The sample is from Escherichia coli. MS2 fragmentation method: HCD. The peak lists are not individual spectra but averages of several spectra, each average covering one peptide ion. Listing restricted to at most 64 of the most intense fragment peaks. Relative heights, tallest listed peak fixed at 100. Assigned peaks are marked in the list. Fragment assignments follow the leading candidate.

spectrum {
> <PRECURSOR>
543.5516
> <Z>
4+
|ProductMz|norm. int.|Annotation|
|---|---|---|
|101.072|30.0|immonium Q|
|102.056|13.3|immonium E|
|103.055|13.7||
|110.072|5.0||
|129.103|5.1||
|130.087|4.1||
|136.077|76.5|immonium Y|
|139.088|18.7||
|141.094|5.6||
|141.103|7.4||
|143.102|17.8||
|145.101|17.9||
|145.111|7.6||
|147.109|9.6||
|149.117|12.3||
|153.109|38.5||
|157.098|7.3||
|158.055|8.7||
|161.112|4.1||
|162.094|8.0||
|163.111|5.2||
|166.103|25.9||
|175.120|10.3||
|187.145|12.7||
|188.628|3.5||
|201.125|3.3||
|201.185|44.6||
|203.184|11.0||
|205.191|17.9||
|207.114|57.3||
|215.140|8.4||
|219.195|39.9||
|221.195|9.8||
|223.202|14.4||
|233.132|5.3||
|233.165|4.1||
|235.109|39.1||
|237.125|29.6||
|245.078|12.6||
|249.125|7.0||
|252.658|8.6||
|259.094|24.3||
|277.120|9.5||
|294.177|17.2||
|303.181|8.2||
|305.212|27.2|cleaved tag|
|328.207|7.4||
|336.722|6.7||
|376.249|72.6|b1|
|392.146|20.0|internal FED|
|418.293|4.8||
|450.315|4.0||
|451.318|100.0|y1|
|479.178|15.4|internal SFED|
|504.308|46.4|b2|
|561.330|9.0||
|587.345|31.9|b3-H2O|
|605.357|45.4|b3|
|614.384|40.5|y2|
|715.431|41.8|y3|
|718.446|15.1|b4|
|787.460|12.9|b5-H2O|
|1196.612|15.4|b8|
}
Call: (+304.21)-AQTISFEDFITYK(+304.21) (prob. 99%)
Modified residues: an iTRAQ 8-plex tag on the N-terminus and an iTRAQ 8-plex tag on K13 | Elemental formula: C87[13C]14H155N21[15N]2O29 | Monoisotopic mass: 2170.1771 Da | Explained intensity: 48% | Bonds covered: 8 of 12 | Protein: Ribosome-binding ATPase YchF (ychF, P0ABU2) | Species: Escherichia coli | Stretches of unproven order: S5-D8, F9-I10